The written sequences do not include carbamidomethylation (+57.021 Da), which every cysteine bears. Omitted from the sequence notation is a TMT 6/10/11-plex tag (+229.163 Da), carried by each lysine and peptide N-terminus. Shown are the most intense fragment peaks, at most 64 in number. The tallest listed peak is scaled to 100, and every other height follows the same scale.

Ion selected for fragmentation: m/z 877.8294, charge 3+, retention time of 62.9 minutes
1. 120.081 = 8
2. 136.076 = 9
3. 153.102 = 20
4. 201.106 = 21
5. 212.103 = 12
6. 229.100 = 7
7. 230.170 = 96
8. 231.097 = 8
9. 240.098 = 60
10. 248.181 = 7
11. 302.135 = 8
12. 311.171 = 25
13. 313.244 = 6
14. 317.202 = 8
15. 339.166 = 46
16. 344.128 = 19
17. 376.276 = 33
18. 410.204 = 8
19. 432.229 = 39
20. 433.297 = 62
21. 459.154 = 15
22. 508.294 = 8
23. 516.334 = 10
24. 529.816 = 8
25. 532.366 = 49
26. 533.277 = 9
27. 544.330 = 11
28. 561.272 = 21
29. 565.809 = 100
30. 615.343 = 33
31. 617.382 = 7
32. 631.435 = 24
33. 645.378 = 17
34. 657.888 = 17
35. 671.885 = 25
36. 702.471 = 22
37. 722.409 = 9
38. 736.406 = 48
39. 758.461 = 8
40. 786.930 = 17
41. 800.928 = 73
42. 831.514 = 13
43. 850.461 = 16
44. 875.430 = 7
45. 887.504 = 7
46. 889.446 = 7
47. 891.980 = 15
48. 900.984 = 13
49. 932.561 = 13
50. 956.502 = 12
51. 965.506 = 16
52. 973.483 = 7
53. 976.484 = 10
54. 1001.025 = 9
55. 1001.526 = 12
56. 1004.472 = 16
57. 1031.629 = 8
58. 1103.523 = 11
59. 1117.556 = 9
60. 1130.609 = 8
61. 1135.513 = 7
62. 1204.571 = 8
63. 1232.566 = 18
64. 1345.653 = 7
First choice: SDEPKDVIEEVTEAVVGK (very high)
Molecular formula: C107[13C]12H198N23[15N]3O39
Monoisotopic mass: 2630.4623 Da
Explained intensity: 62%
Taxon: Rattus norvegicus
Precursor neutral mass: 2630.466 Da
Assigned peaks: [(565.809, "b(6)^2+"), (230.170, "whole tag"), (800.928, "b(10)^2+"), (433.297, "y(2)"), (532.366, "y(3)"), (736.406, "b(9)^2+"), (432.229, "b(2)"), (615.343, "b(7)^2+"), (376.276, "y(1)"), (671.885, "b(8)^2+"), (631.435, "y(4)"), (702.471, "y(5)"), (561.272, "b(3)"), (850.461, "b(11)^2+"), (965.506, "b(13)^2+"), (891.980, "b(12)-H2O^2+"), (831.514, "y(6)"), (900.984, "b(12)^2+"), (932.561, "y(7)"), (1001.526, "b(14)^2+ isotope"), (956.502, "b(13)-H2O^2+"), (533.277, "a(3)"), (1001.025, "b(14)^2+"), (317.202, "b(1)"), (1130.609, "b(6)"), (302.135, "TEA internal"), (231.097, "TE internal"), (508.294, "b(5)^2+"), (1031.629, "y(8)")]

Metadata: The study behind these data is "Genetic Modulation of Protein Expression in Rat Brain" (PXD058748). The specimen is from Rattus norvegicus. Recorded for this sample: material: whole brain. Peptides were generated by digestion with trypsin. Instrument: Orbitrap Fusion (fragmentation by HCD).